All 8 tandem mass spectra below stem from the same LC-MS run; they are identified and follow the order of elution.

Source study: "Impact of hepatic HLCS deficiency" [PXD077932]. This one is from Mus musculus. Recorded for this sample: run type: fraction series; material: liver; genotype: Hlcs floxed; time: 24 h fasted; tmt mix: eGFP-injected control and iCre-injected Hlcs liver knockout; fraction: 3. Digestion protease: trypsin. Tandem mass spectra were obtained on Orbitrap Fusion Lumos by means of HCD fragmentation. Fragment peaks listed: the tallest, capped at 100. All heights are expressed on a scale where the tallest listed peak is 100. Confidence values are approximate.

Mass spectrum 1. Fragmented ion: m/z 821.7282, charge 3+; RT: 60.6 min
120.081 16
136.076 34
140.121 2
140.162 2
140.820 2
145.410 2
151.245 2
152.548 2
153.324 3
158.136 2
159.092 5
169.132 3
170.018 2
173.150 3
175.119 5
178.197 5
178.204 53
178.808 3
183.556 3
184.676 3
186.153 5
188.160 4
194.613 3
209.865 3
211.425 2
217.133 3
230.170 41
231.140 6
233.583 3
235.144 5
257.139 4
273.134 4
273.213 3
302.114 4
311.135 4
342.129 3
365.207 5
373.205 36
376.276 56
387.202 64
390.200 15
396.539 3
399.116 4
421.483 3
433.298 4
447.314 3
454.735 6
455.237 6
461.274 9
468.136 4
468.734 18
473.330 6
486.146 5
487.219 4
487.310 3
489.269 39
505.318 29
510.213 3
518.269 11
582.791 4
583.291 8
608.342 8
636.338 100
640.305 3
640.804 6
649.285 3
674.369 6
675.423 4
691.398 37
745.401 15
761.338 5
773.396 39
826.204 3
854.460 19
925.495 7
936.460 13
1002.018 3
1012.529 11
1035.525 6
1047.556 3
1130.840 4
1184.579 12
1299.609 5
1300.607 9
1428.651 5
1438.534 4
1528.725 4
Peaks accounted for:
y1 +K(tmt)	376.276
y2 +E	505.318
y3 +W	691.398
y4 +Y	854.460
y5 +A	925.495
y6 +S	1012.529
y8 +GD	1184.579
y9 +N(deam)	1299.609
y10 +E	1428.651
b1 +(tmt)-C(cam)	390.200
b2 +V	489.269
b3 +F	636.338
b4 +H	773.396
b4^2	387.202
b5 +Y	936.460
b5^2	468.734
b6 +V	1035.525
b6^2	518.269
b7^2 +E	582.791
b8^2 +N(deam)	640.305
y2-H2O	487.310
y3-NH3	674.369
y5-NH3^2	454.735
a2	461.274
a3	608.342
a4	745.401
F immonium	120.081
Y immonium	136.076
W immonium	159.092
intact tag	230.170
y5-NH3^2 M+1	455.237
Assignment: (tmt)-C(cam)VFHYVEN(deam)GDSAYWEK(tmt) [near certain]

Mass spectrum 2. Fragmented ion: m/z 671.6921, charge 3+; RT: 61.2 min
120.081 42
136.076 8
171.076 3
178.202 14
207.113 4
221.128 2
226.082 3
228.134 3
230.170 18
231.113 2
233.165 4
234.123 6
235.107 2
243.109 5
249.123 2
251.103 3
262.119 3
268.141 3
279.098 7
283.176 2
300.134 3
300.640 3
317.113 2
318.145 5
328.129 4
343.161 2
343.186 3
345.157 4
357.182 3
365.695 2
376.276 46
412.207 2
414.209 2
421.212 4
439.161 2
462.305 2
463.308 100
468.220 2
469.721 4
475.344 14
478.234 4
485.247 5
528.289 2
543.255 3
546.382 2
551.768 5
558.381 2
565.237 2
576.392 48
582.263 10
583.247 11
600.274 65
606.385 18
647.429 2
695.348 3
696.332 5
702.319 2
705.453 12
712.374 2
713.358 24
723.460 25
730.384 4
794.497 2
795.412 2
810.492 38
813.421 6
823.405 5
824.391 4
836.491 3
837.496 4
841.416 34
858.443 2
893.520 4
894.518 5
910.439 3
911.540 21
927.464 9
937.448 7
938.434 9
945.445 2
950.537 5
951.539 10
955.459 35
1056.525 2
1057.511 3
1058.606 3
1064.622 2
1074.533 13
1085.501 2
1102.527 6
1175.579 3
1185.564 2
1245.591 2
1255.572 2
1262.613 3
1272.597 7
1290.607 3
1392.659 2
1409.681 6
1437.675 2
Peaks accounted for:
y1 +K(tmt)	376.276
y2 +S	463.308
y3 +I	576.392
y4 +F	723.460
y5 +S	810.492
y6 +T	911.540
y7 +F	1058.606
b3 +QRE	414.209
b4 +A	485.247
b5 +D	600.274
b5^2	300.640
b6 +I	713.358
b6^2	357.182
b7 +Q	841.416
b7^2	421.212
b8 +N	955.459
b8^2	478.234
b9 +F	1102.527
b9^2	551.768
b11 +TS	1290.607
b12 +F	1437.675
y3-H2O	558.381
y4-H2O	705.453
y6-NH3	894.518
b2-NH3	268.141
b4-NH3	468.220
b4-H2O^2	234.123
b5-H2O	582.263
b5-NH3	583.247
b6-H2O	695.348
b6-NH3	696.332
b7-H2O	823.405
b7-NH3	824.391
b7-H2O^2	412.207
b8-H2O	937.448
b8-NH3	938.434
b8-NH3^2	469.721
b9-NH3	1085.501
b9-NH3^2	543.255
b10-H2O	1185.564
b11-H2O	1272.597
a7	813.421
a8	927.464
a9	1074.533
a11	1262.613
a12	1409.681
int(SF-CO)	207.113
int(FT-CO)	221.128
int(FT-H2O)	231.113
int(SF)	235.107
int(QN)	243.109
int(FT)	249.123
int(NF)	262.119
F immonium	120.081
intact tag	230.170
Assignment: QREADIQNFTSFISK(tmt) [near certain]

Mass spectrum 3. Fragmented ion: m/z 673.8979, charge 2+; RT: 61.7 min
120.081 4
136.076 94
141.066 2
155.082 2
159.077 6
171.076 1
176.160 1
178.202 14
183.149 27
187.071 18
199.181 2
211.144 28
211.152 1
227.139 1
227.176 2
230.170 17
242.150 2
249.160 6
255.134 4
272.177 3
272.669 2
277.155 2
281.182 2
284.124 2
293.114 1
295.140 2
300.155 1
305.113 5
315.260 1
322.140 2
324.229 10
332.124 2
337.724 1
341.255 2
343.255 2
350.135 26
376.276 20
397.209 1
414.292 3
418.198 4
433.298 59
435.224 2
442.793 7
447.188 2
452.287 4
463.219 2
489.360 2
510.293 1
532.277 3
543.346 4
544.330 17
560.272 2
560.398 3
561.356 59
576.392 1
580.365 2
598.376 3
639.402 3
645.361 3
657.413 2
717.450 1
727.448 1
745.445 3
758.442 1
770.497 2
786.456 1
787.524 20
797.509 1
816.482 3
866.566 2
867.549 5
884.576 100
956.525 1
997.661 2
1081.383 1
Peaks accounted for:
y1 +K(tmt)	376.276
y2 +G	433.298
y3 +Q	561.356
y5 +LL	787.524
y6 +P	884.576
y6^2	442.793
y7 +L	997.661
b2 +GE	187.071
b3 +Y	350.135
b4 +L	463.219
b5 +P	560.272
y3-H2O	543.346
y3-NH3	544.330
y4-NH3	657.413
y5-NH3	770.497
y6-NH3	867.549
b3-H2O	332.124
a2	159.077
a3	322.140
a4	435.224
a5	532.277
int(LP-CO)	183.149
int(LL-CO)	199.181
int(LP)	211.144
int(LL)	227.176
int(LQ)	242.150
int(YL-CO)	249.160
int(YL)	277.155
int(EY)	293.114
int(LPL)	324.229
int(PLLQ)	452.287
Y immonium	136.076
intact tag	230.170
Assignment: GEYLPLLQGK(tmt) [near certain]

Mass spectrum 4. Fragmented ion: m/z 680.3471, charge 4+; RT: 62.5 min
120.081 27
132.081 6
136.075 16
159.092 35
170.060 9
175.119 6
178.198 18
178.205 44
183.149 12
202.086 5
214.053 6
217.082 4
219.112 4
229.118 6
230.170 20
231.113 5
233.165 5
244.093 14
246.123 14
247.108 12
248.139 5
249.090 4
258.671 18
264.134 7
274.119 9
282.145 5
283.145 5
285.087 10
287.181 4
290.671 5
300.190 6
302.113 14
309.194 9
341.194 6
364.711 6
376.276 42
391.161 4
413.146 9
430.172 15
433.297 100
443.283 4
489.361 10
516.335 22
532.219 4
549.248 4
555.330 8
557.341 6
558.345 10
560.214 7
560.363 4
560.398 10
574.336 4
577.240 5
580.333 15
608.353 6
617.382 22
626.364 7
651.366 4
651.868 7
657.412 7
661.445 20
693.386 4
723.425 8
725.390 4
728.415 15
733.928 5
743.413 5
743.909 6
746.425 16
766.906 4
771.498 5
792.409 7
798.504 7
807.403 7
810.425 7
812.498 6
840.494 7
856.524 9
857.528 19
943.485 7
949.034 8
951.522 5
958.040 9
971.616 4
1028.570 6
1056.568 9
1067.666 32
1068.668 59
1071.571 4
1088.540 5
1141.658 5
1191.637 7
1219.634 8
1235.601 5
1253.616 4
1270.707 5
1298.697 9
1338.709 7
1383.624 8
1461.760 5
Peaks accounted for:
y1 +K(tmt)	376.276
y2 +G	433.297
y3 +M(ox)	580.333
y3^2	290.671
y4^2 +T	341.194
y5 +E	810.425
y11^2	746.425
y17^2	1071.571
b2 +WD	302.113
b3 +Q	430.172
b4 +F	577.240
b11	1383.624
y3-CH4SO	516.335
y3-CH4SO^2	258.671
y4-CH4SO	617.382
y4-CH4SO^2	309.194
y5-H2O	792.409
b3-NH3	413.146
b4-NH3	560.214
a2	274.119
a4	549.248
int(DQF)	391.161
F immonium	120.081
Y immonium	136.075
W immonium	159.092
intact tag	230.170
Assignment: WDQFYSETLGRPTTLIETM(ox)GK(tmt) [near certain]

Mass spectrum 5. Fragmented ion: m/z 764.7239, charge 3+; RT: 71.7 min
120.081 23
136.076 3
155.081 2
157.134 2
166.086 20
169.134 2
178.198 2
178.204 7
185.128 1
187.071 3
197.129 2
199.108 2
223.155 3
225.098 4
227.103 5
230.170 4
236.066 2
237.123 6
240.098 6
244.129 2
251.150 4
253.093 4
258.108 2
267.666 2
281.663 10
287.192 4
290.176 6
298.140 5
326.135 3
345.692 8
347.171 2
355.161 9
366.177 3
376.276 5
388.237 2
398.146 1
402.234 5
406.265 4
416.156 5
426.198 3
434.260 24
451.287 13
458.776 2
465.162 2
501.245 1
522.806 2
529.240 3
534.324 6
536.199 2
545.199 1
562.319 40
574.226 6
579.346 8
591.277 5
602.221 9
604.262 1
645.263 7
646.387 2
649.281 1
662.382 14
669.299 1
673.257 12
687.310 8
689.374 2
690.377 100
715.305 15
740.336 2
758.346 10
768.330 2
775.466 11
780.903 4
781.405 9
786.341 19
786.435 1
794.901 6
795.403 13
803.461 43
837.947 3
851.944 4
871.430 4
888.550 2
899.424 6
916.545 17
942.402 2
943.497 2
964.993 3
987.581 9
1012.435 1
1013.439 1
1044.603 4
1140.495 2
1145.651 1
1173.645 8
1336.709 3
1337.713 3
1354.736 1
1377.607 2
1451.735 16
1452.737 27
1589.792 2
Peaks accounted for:
y1 +F	166.086
y2 +A	237.123
y5 +PEQ	591.277
b1 +(tmt)-G	287.192
b2 +F	434.260
b3 +Q	562.319
b4 +Q	690.377
b5 +I	803.461
b6 +L	916.545
b7 +A	987.581
b8 +G	1044.603
b9 +E	1173.645
b10 +Y	1336.709
b11 +D	1451.735
b12^2 +H	794.901
y3-H2O	347.171
b5-NH3	786.435
a2	406.265
a3	534.324
a4	662.382
a5	775.466
a6	888.550
a9	1145.651
int(LA-CO)	157.134
int(LA)	185.128
int(GE)	187.071
int(PE-CO)	199.108
int(HL-CO)	223.155
int(DH-CO)	225.098
int(PE)	227.103
int(EQ-H2O)	240.098
int(HL)	251.150
int(DH)	253.093
int(EQ)	258.108
int(PEQ)	355.161
int(DHL)	366.177
int(YDH)	416.156
int(PEQA)	426.198
int(GEYD)	465.162
int(YDHL)	529.240
int(EYDH)	545.199
F immonium	120.081
Y immonium	136.076
intact tag	230.170
b10 M+1	1337.713
b11 M+1	1452.737
Assignment: (tmt)-GFQQILAGEYDHLPEQAF [near certain]

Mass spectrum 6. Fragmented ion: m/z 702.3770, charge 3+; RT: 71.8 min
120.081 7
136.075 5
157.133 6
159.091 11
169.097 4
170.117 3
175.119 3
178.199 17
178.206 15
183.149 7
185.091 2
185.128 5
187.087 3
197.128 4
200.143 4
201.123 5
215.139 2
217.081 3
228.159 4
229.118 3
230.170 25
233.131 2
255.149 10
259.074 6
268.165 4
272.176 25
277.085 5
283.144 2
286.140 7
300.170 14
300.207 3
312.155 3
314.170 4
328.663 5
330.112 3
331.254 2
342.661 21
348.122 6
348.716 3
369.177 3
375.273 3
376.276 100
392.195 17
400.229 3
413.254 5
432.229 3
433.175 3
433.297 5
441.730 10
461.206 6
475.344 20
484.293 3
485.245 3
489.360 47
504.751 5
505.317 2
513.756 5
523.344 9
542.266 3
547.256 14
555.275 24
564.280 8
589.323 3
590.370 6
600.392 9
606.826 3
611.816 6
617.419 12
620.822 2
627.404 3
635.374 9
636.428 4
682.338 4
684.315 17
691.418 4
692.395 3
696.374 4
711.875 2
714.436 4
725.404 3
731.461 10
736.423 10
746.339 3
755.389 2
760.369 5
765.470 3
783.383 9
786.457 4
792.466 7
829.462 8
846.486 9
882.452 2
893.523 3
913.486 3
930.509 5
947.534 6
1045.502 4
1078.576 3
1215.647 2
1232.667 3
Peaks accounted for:
y1 +K(tmt)	376.276
y2 +L	489.360
y3 +Q	617.419
y4 +N	731.461
y5 +D	846.486
y6 +T	947.534
y9 +GDL	1232.667
b2 +WL	300.170
b3 +L	413.254
b4 +A	484.293
b6 +EM(ox)	760.369
b9 +LGD	1045.502
y3-NH3	600.392
y4-NH3	714.436
y5-NH3	829.462
y6-NH3	930.509
y9-NH3	1215.647
a2	272.176
parent-H2O^3	696.374
int(LGD)	286.140
int(LAE)	314.170
int(AEM(ox)-H2O)	330.112
int(AEM(ox))	348.122
int(M(ox)LGD)	433.175
int(LAEM(ox))	461.206
W immonium	159.091
intact tag	230.170
Assignment: WLLAEM(ox)LGDLTDNQLK(tmt) [near certain]

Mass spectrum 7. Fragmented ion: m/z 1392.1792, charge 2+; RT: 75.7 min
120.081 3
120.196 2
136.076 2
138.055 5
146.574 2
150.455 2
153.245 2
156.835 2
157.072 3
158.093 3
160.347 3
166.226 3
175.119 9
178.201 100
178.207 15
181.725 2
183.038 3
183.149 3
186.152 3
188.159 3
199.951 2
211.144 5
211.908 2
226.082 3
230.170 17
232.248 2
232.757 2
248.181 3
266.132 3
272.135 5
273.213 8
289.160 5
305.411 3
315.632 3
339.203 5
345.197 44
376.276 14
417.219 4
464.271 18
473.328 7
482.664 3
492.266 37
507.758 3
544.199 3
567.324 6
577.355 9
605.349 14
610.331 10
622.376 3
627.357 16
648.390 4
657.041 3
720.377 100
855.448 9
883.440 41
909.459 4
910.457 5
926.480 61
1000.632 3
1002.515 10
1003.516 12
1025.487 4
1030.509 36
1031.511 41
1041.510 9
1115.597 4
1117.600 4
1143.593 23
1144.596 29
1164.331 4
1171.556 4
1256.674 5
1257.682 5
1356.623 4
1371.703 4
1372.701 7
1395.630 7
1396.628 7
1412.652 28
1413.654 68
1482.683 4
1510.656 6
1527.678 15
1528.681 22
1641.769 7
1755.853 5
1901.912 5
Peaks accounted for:
y1 +R	175.119
y2 +N	289.160
y3 +Q	417.219
y5 +PL	627.357
y8 +GNQ	926.480
y9 +D	1041.510
y13	1412.652
y14 +N(deam)	1527.678
b1 +(tmt)-D	345.197
b2 +F	492.266
b3 +I	605.349
b4 +D	720.377
b5 +Y	883.440
b6 +F	1030.509
b7 +L	1143.593
b8 +I	1256.674
b9 +N(deam)	1371.703
y1-NH3	158.093
y2-NH3	272.135
y5-NH3	610.331
y8-NH3	909.459
y13-NH3	1395.630
y14-NH3	1510.656
a2	464.271
a3	577.355
a5	855.448
a6	1002.515
a7	1115.597
int(PL-CO)	183.149
int(PL)	211.144
int(QPL)	339.203
F immonium	120.081
Y immonium	136.076
intact tag	230.170
a6 M+1	1003.516
b6 M+1	1031.511
b7 M+1	1144.596
b8 M+1	1257.682
y13-NH3 M+1	1396.628
y14 M+1	1528.681
Assignment: (tmt)-DFIDYFLIN(deam)GGQEDGNQPLQNR [near certain]

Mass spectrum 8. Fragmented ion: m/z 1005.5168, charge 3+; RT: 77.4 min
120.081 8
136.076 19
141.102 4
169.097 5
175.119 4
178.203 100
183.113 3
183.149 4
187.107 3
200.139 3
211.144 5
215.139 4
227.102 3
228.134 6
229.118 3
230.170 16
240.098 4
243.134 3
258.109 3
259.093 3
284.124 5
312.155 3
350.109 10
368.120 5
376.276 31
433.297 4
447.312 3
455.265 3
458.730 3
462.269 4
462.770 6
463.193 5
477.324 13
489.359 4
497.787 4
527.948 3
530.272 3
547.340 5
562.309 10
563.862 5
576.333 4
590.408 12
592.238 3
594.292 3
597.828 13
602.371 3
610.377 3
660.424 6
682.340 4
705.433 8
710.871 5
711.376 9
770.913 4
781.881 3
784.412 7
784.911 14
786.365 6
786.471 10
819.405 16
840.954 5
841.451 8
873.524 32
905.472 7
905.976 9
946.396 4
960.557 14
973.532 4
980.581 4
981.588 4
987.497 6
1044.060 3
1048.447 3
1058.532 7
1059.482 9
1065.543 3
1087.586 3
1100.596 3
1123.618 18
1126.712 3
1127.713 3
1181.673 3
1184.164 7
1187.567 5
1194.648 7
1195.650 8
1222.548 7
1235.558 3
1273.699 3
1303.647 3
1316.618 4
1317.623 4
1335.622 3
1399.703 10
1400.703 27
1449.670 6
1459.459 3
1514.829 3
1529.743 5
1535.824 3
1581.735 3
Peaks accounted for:
b3 +(tmt)-QFA	576.333
b5 +PI	786.471
b6^2 +H	462.269
b7^2 +A	497.787
b8 +E	1123.618
b8^2	562.309
b9 +A	1194.648
b9^2	597.828
b11^2 +PE	710.871
b12^2 +F	784.412
b13^2 +I	840.954
b14^2 +E	905.472
y12-NH3	1317.623
b10-H2O	1273.699
F immonium	120.081
intact tag	230.170
b13^2 M+1	841.451
b14^2 M+1	905.976
b9 M+1	1195.650
Assignment: (tmt)-QFAPIHAEAPEFIEMSVEQEILVTG [very likely]